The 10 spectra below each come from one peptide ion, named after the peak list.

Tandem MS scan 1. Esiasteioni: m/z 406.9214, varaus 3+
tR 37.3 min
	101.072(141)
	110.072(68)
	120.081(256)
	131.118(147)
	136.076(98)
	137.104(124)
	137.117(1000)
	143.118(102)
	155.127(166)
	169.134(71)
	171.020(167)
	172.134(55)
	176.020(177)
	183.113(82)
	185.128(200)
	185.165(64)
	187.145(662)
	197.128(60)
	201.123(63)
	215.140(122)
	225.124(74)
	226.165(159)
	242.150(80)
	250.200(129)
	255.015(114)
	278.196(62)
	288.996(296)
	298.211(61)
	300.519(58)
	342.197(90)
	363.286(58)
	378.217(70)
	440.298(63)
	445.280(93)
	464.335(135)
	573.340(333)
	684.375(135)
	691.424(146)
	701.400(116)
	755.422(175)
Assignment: TLK(+8)IPAM(ox)TIAK(+8)
Estimated confidence: high
Alternative assignments: none found
Molecular formula: C42[13C]12H99N9[15N]4O15S
Precursor mass error: +2.9 ppm
Bond coverage: 5 of 10
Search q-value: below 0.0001
From protein: 60 kDa heat shock protein, mitochondrial (HSPD1, P10809)
Peak assignments:
137.12 → y1-H2O
155.13 → y1
187.15 → a2
197.13 → b2-H2O
215.14 → b2
226.17 → y2
363.29 → int(LK(+8)I)
378.22 → y7++
440.30 → y4
464.34 → b4
691.42 → y7-CH4SO
755.42 → y7

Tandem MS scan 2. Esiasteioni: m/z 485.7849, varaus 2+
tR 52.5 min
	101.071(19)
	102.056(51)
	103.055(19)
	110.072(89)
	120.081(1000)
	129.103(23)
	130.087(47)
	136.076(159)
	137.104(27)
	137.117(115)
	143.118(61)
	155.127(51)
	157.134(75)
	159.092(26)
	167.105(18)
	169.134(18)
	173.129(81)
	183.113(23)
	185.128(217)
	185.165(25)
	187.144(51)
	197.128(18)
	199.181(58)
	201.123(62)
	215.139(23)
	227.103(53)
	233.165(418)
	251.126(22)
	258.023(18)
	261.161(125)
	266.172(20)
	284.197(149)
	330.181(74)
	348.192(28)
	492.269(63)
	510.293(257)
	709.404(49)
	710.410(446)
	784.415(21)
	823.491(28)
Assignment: FLSLPEVR(+10)
Estimated confidence: high
Alternative assignments: none found
Molecular formula: C39[13C]6H73N7[15N]4O12
Precursor mass error: +3.0 ppm
Bond coverage: 6 of 7
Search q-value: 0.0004
From protein: Probable serine carboxypeptidase CPVL (CPVL, Q9H3G5)
Peak assignments:
102.06 → Imm-E
120.08 → Imm-F
173.13 → int(LS-CO)
183.11 → int(LS-H2O)
185.13 → y1
201.12 → int(LS)
227.10 → int(PE)
233.17 → a2
261.16 → b2
284.20 → y2
330.18 → b3-H2O
348.19 → b3
510.29 → y4
710.41 → y6
823.49 → y7

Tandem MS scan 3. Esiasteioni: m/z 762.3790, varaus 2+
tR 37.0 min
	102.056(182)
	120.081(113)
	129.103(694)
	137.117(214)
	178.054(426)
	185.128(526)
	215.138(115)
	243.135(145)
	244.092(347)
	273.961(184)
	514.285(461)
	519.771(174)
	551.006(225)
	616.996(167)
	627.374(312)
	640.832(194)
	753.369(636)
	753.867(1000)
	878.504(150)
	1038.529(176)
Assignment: QDLEC(cam)DK(+8)ISLER(+10)
Estimated confidence: high
Alternative assignments: none found
Molecular formula: C49[13C]12H104N12[15N]6O24S
Precursor mass error: +1.2 ppm
Bond coverage: 6 of 11
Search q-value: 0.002
Peak assignments:
102.06 → Imm-E
185.13 → y1
215.14 → int(LE-CO)
243.14 → int(LE)
244.09 → b2
514.29 → y4
519.77 → y8++
627.37 → y5
640.83 → y10++
753.37 → precursor-H2O++
753.87 → precursor-NH3++
878.50 → y7
1038.53 → y8

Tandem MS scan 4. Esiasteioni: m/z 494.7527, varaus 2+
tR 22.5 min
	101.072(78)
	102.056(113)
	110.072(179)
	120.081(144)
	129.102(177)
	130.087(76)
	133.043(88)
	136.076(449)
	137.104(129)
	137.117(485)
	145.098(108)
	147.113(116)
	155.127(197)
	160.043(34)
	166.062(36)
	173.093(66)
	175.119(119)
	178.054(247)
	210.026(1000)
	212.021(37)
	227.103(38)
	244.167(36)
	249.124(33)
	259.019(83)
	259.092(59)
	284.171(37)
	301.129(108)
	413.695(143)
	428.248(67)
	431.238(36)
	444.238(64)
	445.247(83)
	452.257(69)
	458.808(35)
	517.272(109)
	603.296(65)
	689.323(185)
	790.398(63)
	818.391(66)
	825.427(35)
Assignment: YK(+8)EEFEK(+8)
Estimated confidence: fairly high
Alternative assignments: none found
Molecular formula: C33[13C]12H65N5[15N]4O15
Precursor mass error: +2.5 ppm
Bond coverage: 5 of 6
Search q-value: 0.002
From protein: LIM and SH3 domain protein 1 (LASP1, Q14847)
Peak assignments:
102.06 → Imm-E
120.08 → Imm-F
136.08 → Imm-Y
137.12 → y1-H2O
155.13 → y1
284.17 → y2
431.24 → y3
689.32 → y5
825.43 → y6

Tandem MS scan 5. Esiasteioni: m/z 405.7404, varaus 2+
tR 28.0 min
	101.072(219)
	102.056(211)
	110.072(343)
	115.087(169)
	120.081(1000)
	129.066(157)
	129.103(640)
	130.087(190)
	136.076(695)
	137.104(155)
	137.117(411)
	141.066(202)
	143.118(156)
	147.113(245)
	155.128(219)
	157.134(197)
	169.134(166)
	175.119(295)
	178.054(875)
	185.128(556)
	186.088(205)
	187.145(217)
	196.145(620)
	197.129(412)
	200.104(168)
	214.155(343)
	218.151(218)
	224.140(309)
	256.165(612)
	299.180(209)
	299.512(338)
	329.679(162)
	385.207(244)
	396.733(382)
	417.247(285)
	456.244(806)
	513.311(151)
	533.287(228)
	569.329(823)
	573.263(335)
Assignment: QLIAEAR(+10)
Estimated confidence: high
Alternative assignments: none found
Molecular formula: C28[13C]6H61N7[15N]4O11
Precursor mass error: +3.4 ppm
Bond coverage: 5 of 6
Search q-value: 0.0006
From protein: EH domain-binding protein 1 (EHBP1, Q8NDI1)
Peak assignments:
101.07 → a1
102.06 → Imm-E
185.13 → y1
214.16 → a2
224.14 → b2-H2O
256.17 → y2
385.21 → y3
396.73 → precursor-H2O++
456.24 → y4
569.33 → y5

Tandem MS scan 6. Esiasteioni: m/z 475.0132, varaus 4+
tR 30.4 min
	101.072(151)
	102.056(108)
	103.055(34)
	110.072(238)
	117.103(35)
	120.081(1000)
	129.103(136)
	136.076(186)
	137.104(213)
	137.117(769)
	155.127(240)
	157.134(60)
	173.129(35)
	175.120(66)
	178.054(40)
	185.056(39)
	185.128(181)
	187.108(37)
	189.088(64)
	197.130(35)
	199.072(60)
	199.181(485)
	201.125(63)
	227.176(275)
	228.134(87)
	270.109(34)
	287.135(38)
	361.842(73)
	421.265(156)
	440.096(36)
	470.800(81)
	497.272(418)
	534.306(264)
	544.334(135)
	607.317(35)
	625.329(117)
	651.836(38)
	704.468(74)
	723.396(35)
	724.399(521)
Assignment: NDTK(+8)EDVFVHQTAIK(+8)K(+8)
Estimated confidence: fairly high
Alternative assignments: none found
Molecular formula: C64[13C]18H133N17[15N]6O27
Precursor mass error: +3.7 ppm
Bond coverage: 5 of 15
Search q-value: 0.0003
Peak assignments:
101.07 → Imm-Q
102.06 → Imm-E
110.07 → Imm-H
120.08 → Imm-F
137.12 → y1-H2O
155.13 → y1
421.27 → y7++
470.80 → y8++
544.33 → y9++
704.47 → y6

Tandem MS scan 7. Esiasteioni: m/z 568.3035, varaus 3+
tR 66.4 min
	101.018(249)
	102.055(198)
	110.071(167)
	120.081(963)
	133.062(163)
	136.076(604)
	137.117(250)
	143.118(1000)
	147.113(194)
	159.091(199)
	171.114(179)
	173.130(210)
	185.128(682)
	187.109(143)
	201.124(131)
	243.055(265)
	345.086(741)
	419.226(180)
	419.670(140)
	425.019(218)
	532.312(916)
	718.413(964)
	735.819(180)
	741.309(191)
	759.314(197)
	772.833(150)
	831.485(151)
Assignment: GLGTDEDAIISVLAYR(+10)
Estimated confidence: fairly high
Alternative assignments: none found
Molecular formula: C68[13C]6H121N15[15N]4O26
Precursor mass error: +4.3 ppm
Bond coverage: 7 of 15
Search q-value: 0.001
From protein: Annexin A4 (ANXA4, P09525)
Peak assignments:
102.06 → Imm-E
136.08 → Imm-Y
143.12 → a2
171.11 → b2
173.13 → int(IS-CO)
185.13 → y1
187.11 → int(SV)
201.12 → int(IS)
419.23 → y3
532.31 → y4
718.41 → y6
741.31 → b8-H2O
759.31 → b8
831.49 → y7

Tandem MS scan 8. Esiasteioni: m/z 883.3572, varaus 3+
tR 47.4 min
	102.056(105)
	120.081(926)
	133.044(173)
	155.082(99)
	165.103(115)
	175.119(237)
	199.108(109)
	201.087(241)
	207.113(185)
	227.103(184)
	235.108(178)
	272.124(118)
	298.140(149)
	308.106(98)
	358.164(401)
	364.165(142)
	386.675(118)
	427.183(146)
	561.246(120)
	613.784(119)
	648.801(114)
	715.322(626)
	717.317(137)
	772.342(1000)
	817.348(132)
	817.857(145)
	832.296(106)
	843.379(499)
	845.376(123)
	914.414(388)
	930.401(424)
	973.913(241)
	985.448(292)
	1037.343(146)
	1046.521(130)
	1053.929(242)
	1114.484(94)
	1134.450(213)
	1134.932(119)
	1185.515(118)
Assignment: FSFC(cam)C(cam)SPEPEAEAEAAAGPGPC(cam)ER, carrying a sodium ion in place of a proton (+21.982 Da) at an undetermined site
Estimated confidence: fairly high
Alternative assignments: none found
From protein: Sequestosome-1 (SQSTM1, Q13501)
Peak assignments:
102.06 → Imm-E
120.08 → Imm-F
133.04 → Imm-C(cam)
155.08 → int(GP)
175.12 → y1
199.11 → int(PE-CO)
201.09 → int(AE)
207.11 → a2
227.10 → int(PE)
235.11 → b2
272.12 → y4-H2O++
308.11 → int(FC(cam))
358.16 → y6++
364.17 → b3-H2O
386.68 → y7++
561.25 → y4
715.32 → y6
772.34 → y7
817.35 → y16++
817.86 → y16++ 13C
843.38 → y8
914.41 → y9
930.40 → y18++
973.91 → y19++
985.45 → y10
1053.93 → y20++

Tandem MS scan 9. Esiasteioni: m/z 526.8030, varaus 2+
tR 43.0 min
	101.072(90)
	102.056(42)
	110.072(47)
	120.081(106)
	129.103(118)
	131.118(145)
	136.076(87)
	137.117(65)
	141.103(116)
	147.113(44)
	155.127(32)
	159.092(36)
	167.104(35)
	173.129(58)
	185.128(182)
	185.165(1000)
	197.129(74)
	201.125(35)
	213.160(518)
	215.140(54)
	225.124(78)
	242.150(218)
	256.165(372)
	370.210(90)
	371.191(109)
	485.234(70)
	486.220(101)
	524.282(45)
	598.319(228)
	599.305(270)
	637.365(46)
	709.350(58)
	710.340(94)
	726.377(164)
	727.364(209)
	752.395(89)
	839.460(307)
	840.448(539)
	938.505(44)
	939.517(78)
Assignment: VILEIDNAR(+10)
Estimated confidence: high
Alternative assignments: none found
Molecular formula: C39[13C]6H79N9[15N]4O15
Precursor mass error: +1.3 ppm
Bond coverage: 7 of 8
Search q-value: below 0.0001
Peak assignments:
102.06 → Imm-E
185.13 → y1
185.17 → a2
213.16 → b2
256.17 → y2
370.21 → y3
485.23 → y4
598.32 → y5
709.35 → y6-H2O
710.34 → y6-NH3
727.36 → y6
840.45 → y7

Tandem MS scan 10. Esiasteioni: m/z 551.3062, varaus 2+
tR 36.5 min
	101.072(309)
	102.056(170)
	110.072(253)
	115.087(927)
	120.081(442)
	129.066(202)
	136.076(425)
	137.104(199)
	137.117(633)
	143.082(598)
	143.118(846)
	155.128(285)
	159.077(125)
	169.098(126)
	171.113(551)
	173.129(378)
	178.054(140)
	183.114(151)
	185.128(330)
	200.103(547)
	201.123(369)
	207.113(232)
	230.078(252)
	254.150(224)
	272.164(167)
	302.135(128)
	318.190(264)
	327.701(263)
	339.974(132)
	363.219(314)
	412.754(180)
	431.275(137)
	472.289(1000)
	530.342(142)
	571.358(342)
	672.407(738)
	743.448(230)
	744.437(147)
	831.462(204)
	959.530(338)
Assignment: AAGASDVVLYK(+8)
Estimated confidence: high
Alternative assignments: none found
Molecular formula: C43[13C]6H80N10[15N]2O16
Precursor mass error: +1.9 ppm
Bond coverage: 7 of 10
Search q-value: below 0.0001
From protein: Phenylalanine--tRNA ligase beta subunit (FARSB, Q9NSD9)
Peak assignments:
115.09 → a2
136.08 → Imm-Y
137.12 → y1-H2O
143.08 → b2
155.13 → y1
200.10 → b3
302.14 → int(SDV)
318.19 → y2
431.28 → y3
530.34 → y4
744.44 → y6
959.53 → y9

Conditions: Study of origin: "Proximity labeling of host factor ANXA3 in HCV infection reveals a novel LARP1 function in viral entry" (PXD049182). The study looks for host proteins near annexin A3 (ANXA3) in hepatitis C virus-infected hepatoma cells, using BioID2 proximity labeling with SILAC quantification. ANXA3-BioID2 or BioID2-only cells, HCV-infected or uninfected, were biotin-labeled. Sample conditions: organism: Homo sapiens; hepatitis C virus; strain: Huh7.5; material: cell lysate streptavidin pull-down; extract: biotinylated proteins, streptavidin enrichment, in-gel trypsin digest. Cleavage enzyme: trypsin. Instrument: Q Exactive; fragmentation: HCD.